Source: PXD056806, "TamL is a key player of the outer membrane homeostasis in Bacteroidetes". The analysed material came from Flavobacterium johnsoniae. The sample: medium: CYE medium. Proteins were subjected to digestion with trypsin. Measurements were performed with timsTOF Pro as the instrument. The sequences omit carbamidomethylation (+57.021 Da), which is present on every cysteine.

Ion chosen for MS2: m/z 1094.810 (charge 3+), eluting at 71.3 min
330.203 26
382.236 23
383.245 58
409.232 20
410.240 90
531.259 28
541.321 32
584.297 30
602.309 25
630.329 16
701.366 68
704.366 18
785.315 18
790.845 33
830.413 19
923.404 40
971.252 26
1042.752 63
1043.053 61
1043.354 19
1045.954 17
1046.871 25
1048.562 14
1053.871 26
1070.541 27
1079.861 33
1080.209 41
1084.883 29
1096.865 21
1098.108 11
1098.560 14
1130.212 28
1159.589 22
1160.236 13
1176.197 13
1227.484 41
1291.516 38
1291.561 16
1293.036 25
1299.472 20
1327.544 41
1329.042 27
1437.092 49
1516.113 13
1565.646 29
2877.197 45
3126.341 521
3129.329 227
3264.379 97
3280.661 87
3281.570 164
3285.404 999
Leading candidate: GVPGVGYAGADNGWYDMNCMSSDEQVIPHR
Certainty: about even, 60%
Lower-ranked matches: other, about even, 40%
Precursor neutral mass: 3281.408 Da
Assigned peaks: {"409.232": "y3", "584.297": "y10++", "1227.484": "y20++", "1291.516": "y22++", "1437.092": "y25++", "3126.341": "y28", "410.240": "b5", "630.329": "b7", "701.366": "b8"}